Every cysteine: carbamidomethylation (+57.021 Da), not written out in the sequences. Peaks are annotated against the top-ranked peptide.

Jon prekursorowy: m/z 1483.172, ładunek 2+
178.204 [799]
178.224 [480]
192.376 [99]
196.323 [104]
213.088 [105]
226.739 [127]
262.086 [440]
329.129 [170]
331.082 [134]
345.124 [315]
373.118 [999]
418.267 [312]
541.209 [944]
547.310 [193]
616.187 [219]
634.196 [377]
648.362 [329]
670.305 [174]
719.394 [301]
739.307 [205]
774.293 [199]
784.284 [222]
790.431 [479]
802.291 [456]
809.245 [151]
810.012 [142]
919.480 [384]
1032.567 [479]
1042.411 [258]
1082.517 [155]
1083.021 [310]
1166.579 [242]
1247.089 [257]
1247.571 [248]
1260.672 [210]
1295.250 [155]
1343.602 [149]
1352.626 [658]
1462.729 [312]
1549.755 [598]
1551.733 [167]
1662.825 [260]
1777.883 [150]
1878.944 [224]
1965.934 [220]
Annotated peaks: 418.267 y4, 547.310 y5 +E, 648.362 y6 +T, 719.394 y7 +A, 790.431 y8 +A, 919.480 y9 +E, 1032.567 y10 +L, 1260.672 y12 +EV, 1462.729 y14 +SD, 1549.755 y15 +S, 1662.825 y16 +L, 1777.883 y17 +D, 1878.944 y18 +T, 1965.934 y19 +S, 1082.517 y21++ +PT, 1166.579 y23++ +PA, 1352.626 y26++ +PDC, 262.086 b2 +TC, 634.196 b5 +PDC, 802.291 b7 +PA, 1343.602 y26-H2O++, 616.187 b5-H2O, 784.284 b7-H2O, 774.293 a7, 213.088 int. PD, 329.129 int. CPA, 373.118 int. CPD, 541.209 int. PDCPA, 1083.021 y21++ 13C
Shortlist: {"TCPDCPAPTSTDLSSDEVLEAATESLAK": 0.99}
Elemental formula: C121H197N31O51S2; Calculated mass: 2964.3216 Da; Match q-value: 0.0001

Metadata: The biological material was derived from Macaca mulatta. The sample: material: depleted plasma; health: cortical injury of primary motor cortex; time: 14 days after injury (before second infusion). The digest was prepared with trypsin. For these measurements the instrument was Orbitrap Fusion Lumos and fragmentation was done by HCD.